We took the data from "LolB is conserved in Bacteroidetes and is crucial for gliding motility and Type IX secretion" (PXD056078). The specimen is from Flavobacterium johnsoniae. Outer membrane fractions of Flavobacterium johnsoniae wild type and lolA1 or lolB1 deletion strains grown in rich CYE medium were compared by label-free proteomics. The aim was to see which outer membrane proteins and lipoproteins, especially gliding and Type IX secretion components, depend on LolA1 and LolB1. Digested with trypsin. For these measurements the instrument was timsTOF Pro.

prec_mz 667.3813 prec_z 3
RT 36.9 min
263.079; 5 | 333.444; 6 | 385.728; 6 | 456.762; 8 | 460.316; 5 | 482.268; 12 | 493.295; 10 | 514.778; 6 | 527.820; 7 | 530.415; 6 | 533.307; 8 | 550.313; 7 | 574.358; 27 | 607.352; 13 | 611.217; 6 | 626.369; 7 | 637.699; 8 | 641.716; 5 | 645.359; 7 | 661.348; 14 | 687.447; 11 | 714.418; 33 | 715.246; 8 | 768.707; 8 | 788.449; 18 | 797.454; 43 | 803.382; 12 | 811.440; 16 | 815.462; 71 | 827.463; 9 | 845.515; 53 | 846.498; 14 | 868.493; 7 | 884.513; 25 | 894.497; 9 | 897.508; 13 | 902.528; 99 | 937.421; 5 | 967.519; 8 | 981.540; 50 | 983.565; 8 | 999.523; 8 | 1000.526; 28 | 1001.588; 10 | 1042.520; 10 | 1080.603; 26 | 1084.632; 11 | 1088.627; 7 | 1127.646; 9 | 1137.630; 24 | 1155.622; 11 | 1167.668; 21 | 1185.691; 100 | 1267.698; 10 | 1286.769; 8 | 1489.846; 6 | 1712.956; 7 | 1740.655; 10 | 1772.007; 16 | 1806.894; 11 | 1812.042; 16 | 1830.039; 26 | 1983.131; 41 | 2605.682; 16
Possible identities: {"GLGSSKLATPSVGGTINIVTK": "confident"}
PTMs: none; Chemical formula: C87H154N24O29; Mass error: -4.6 ppm; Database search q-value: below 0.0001
Explained peaks:
456.762	b10 2+
460.316	y4
574.358	y5
687.447	y6
714.418	b8
797.454	b9-H2O
815.462	b9
827.463	b18 2+
845.515	y8
868.493	b19-NH3 2+
884.513	y9-H2O
894.497	b10-H2O
902.528	y9
981.540	b11-H2O
1001.588	y10
1080.603	b12-H2O
1088.627	y11
1127.646	a13
1137.630	b13-H2O
1155.622	b13
1167.668	y12-H2O
1185.691	y12
1812.042	y19-H2O
1830.039	y19